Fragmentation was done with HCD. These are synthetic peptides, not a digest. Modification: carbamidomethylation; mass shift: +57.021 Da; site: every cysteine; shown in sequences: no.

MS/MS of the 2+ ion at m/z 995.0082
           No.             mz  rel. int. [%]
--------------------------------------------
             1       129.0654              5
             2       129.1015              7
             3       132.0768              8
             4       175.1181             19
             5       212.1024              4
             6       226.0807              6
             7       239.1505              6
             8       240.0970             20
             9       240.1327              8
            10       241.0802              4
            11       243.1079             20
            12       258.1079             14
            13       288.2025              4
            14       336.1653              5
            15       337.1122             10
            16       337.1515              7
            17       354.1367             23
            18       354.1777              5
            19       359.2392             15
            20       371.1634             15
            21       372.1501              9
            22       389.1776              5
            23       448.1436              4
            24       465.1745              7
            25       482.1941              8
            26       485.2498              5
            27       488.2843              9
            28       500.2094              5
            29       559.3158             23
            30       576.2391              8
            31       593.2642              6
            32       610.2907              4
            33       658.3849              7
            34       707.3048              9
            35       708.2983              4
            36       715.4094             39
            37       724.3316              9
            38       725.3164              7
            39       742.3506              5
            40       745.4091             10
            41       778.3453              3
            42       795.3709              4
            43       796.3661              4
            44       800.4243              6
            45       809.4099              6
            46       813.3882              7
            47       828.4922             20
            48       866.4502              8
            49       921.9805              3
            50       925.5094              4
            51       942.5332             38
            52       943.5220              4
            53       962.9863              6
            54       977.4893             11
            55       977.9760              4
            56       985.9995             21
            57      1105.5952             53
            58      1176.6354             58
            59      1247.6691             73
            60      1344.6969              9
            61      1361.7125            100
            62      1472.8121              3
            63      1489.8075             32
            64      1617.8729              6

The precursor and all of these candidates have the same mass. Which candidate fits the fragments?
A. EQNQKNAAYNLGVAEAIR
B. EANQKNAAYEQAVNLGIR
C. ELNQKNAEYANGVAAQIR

EQNQKNAAYNLGVAEAIR, candidate A.

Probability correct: 0.99
Labelled peaks: 175.1181 is y1 | 240.0970 is b2-H2O | 241.0802 is b2-NH3 | 243.1079 is internal QN | 258.1079 is b2 | 288.2025 is y2 | 354.1367 is b3-H2O | 359.2392 is y3 | 371.1634 is internal QNQ | 372.1501 is b3 | 482.1941 is b4-H2O | 488.2843 is y4 | 500.2094 is b4 | 559.3158 is y5 | 610.2907 is b5-H2O | 658.3849 is y6 | 715.4094 is y7 | 724.3316 is b6-H2O | 725.3164 is b6-NH3 | 742.3506 is b6 | 745.4091 is y14(2+) | 795.3709 is b7-H2O | 800.4243 is y15-H2O(2+) | 813.3882 is b7 | 828.4922 is y8 | 866.4502 is y16(2+) | 921.9805 is y17-NH3(2+) | 925.5094 is y9-NH3 | 942.5332 is y9 | 985.9995 is p-H2O(2+) | 1105.5952 is y10 | 1176.6354 is y11 | 1247.6691 is y12 | 1344.6969 is y13-NH3 | 1361.7125 is y13 | 1489.8075 is y14 | 1617.8729 is y15